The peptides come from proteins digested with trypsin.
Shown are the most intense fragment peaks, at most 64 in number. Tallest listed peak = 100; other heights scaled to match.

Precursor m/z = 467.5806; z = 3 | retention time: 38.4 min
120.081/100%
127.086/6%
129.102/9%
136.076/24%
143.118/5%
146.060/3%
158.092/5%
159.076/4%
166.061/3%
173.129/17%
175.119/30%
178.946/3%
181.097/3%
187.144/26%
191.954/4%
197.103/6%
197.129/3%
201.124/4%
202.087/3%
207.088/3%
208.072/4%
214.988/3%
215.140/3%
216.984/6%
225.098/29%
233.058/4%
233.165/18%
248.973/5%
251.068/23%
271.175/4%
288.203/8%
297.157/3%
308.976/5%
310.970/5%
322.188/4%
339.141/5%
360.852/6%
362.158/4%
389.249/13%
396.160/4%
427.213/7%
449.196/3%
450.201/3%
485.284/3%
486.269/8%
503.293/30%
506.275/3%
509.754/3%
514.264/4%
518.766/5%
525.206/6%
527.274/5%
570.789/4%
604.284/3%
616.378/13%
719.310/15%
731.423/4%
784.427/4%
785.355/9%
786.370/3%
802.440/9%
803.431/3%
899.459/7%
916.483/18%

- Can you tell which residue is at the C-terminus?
  Arginine, written R.

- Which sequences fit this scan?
  FLSHNGEINTIR, probability 99%

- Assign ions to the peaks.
  120.081 is immonium F; 158.092 is y1-NH3; 173.129 is internal LS-CO; 175.119 is y1; 187.144 is internal TI-CO; 197.103 is internal SH-CO; 197.129 is internal TI-H2O; 201.124 is internal LS; 207.088 is internal SH-H2O; 215.140 is internal TI; 225.098 is internal SH; 233.165 is a2; 271.175 is y2-NH3; 288.203 is y2; 339.141 is internal SHN; 389.249 is y3; 396.160 is internal SHNG; 485.284 is y4-H2O; 486.269 is y4-NH3; 503.293 is y4; 518.766 is y9-NH3^2; 527.274 is y9^2; 570.789 is y10^2; 616.378 is y5; 784.427 is y7-H2O; 785.355 is b7; 802.440 is y7; 899.459 is y8-NH3; 916.483 is y8

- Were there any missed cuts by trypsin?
  It has none.